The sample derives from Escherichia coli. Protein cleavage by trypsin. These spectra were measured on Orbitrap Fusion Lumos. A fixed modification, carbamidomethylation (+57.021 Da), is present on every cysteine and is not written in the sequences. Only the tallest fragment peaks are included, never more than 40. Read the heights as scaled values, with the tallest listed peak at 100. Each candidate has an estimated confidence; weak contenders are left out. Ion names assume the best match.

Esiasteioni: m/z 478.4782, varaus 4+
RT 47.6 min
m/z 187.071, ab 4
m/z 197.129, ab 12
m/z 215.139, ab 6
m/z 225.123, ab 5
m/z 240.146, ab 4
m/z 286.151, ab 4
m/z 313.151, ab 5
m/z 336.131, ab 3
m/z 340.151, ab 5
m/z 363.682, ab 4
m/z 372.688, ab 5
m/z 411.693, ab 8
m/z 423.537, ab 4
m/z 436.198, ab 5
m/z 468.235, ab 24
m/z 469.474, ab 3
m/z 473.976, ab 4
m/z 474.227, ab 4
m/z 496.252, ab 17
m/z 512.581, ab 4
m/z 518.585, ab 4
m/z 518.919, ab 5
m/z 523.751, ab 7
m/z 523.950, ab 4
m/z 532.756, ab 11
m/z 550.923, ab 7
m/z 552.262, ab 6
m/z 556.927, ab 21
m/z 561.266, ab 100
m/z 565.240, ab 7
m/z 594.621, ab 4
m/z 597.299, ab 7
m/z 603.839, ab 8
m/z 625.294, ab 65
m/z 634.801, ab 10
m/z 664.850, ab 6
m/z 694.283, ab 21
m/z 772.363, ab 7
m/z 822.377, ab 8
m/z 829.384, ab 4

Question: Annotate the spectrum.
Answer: 436.198 is y3, 565.240 is y4, 694.283 is y5, 822.377 is y6, 411.693 is y6++, 468.235 is y7++, 532.756 is y8++, 561.266 is y9++, 634.801 is y10++, 423.537 is y10+++, 518.585 is y12+++, 556.927 is y13+++, 594.621 is y14+++, 523.751 is y8-H2O++, 552.262 is y9-H2O++, 225.123 is b2-H2O, 340.151 is b3-H2O, 496.252 is b4-H2O, 625.294 is b5-H2O, 313.151 is b5-H2O++, 772.363 is b6-H2O, 829.384 is b7-H2O, 215.139 is a2, 473.976 is precursor-H2O++++, 474.227 is precursor-NH3++++, 187.071 is internal GE, 286.151 is internal RE, 518.919 is y12+++ M+1

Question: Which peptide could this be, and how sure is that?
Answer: ELDREFGELKEETCR - 99%

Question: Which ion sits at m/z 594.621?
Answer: m/z 594.621 is due to y14+++, that is, the last 14 residues (LDREFGELKEETCR), charge 3+.

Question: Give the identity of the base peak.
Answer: m/z 561.266 corresponds to y9++, i.e. the last 9 residues (GELKEETCR), charge 2+.

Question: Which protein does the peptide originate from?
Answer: UPF0304 protein YfbU (yfbU, Q8XCV1), residues 46 to 60.